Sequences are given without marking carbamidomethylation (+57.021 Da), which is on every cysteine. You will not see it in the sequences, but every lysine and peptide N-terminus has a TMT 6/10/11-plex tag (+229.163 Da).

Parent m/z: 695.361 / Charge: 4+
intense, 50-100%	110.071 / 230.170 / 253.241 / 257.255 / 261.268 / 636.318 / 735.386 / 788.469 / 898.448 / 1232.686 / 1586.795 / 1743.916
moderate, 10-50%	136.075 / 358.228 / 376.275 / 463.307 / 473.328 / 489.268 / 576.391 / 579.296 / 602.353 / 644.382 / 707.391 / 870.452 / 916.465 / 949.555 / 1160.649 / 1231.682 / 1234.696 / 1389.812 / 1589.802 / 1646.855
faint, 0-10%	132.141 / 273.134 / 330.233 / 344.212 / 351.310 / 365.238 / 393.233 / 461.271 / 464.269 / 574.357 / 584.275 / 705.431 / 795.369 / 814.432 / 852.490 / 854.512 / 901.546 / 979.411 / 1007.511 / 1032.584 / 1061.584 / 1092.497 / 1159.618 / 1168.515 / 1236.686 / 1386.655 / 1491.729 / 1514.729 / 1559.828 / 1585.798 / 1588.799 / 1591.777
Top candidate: YADGVYHPSGADRPNPFELSK, 99%
Modified residues: only the fixed ones
Chemical formula: C120[13C]8H190N30[15N]2O37
Calculated monoisotopic mass: 2777.4179 Da
Share of listed intensity explained: 50%
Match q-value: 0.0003
Protein match: NAD(P)H oxidase (H2O2-forming) (MGAL_10B090349, A0A8B6GX76)
Organism: Mytilus galloprovincialis
Neutral mass: 2777.415 Da
What each peak is: imm. H (110.07), imm. Y (136.08), tag ion (230.17), y4-H2O²⁺ (344.21), a1 (365.24), y1 (376.28), b1 (393.23), y2 (463.31), b2 (464.27), y3 (576.39), b3 (579.30), int(PSGADR) (584.28), b4 (636.32), y4 (705.43), y10-H2O²⁺ (707.39), b5 (735.39), a6 (870.45), b6 (898.45), y6 (949.56), y8 (1160.65), y12 (1559.83), y13 (1646.86), y14 (1743.92)

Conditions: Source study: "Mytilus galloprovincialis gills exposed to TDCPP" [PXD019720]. organism=Mytilus galloprovincialis. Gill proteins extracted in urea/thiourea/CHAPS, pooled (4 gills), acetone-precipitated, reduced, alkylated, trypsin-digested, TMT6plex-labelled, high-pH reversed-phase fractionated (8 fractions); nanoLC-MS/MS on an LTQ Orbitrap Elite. Conditions of this sample: run type: fraction series; material: gills; mixed conditions: control, solvent control (acetone) and TDCPP 10 µg/L at 7 and 28 days; extract: high pH reversed-phase peptide fraction; fraction: fraction 6. Proteins were proteolysed with trypsin. The spectra were recorded on LTQ Orbitrap Elite.